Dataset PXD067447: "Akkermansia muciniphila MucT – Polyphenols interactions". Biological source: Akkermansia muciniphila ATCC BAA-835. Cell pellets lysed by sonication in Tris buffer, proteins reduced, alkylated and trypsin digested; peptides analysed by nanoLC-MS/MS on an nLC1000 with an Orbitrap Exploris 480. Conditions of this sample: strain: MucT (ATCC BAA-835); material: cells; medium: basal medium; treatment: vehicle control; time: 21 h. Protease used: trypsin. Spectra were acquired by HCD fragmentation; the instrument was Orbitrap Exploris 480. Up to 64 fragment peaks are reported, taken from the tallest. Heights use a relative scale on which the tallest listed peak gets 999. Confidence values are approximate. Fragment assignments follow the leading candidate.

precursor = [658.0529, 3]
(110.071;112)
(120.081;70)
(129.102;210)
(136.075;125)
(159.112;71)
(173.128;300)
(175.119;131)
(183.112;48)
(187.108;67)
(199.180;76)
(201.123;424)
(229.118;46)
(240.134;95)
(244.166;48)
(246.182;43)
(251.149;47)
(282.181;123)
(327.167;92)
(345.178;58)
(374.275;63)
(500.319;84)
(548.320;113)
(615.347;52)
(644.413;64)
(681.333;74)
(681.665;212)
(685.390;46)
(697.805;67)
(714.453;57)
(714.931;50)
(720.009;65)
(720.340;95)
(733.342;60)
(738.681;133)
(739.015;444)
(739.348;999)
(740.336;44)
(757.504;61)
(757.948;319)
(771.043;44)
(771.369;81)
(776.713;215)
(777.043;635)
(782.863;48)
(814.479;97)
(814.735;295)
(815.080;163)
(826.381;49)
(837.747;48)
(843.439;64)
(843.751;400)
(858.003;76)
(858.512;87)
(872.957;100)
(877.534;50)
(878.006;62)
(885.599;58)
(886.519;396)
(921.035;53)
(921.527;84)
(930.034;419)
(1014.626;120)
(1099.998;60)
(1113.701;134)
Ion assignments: 246.182 y2 +VK, 374.275 y3 +K, 644.413 y6 +NGV, 757.504 y7 +I, 885.599 y8 +K, 1014.626 y9 +E, 1113.701 y10 +V, 757.948 y14(2+), 814.479 y15(2+) +I, 858.003 y16(2+) +S, 886.519 y17(2+) +G, 930.034 y18(2+) +S, 201.123 b2 +LS, 345.178 b4 +GS, 129.102 y1-H2O, 878.006 y17-NH3(2+), 921.035 y18-H2O(2+), 921.527 y18-NH3(2+), 183.112 b2-H2O, 240.134 b3-H2O, 327.167 b4-H2O, 173.128 a2, 858.512 y16(2+) isotope
Plausible peptides:
- LSGSISNSIVEKINGVKVK (99%)
Modified residues: none
Molecular formula: C86H154N24O28
Error: +0.2 ppm
Cleavages seen: 12 of 18
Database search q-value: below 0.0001
From protein: 2-alkenal reductase (Amuc_0669, B2UPX1)
Protein positions: 434-452
Protein's organism: Akkermansia muciniphila
Neutral mass: 1971.137 Da
Residues the ladder does not order: S6-I9, N14-V16, V18-K19